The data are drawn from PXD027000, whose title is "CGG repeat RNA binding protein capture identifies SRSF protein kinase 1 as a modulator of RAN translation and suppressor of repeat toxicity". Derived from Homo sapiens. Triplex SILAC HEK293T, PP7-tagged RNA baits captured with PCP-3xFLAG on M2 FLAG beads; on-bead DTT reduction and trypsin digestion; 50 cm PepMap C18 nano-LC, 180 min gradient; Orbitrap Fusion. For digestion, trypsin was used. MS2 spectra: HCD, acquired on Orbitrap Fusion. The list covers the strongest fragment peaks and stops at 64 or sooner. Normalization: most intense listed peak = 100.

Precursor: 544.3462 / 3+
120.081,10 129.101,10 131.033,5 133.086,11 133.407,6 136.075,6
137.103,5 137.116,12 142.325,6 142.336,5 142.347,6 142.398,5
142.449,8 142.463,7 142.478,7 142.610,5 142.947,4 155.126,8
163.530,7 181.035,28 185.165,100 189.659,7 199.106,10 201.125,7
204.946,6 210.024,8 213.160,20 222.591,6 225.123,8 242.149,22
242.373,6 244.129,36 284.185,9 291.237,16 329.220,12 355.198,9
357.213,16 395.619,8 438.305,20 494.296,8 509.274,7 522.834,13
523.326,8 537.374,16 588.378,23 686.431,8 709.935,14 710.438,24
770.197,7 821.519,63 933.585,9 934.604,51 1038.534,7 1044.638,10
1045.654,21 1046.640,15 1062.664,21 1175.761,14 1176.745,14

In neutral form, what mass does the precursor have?
Mass (neutral) 1630.017 Da, computed as (m/z − 1.00728) × 3.

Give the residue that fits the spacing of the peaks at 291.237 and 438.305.
For a gap of 147.068, the match is phenylalanine (F), with residue mass 147.068.

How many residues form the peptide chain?
Number of residues: 15.

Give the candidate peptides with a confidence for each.
VISGVLQLGNIVFK[Label:13C(6)15N(2)]K[Label:13C(6)15N(2)] [99%]

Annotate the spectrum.
120.081 immonium F, 137.116 y1-H2O, 155.126 y1, 185.165 a2, 201.125 IS internal, 213.160 b2, 242.149 LQ internal, 244.129 SGV internal, 284.185 FK[Label:13C(6)15N(2)] internal, 291.237 y2, 329.220 a4, 357.213 b4, 438.305 y3, 523.326 y9-NH3++, 537.374 y4, 588.378 y10++, 709.935 y13++, 821.519 y7, 934.604 y8, 1062.664 y9

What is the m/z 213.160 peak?
Identity of m/z 213.160: b2 - the first 2 residues (VI), charge 1+.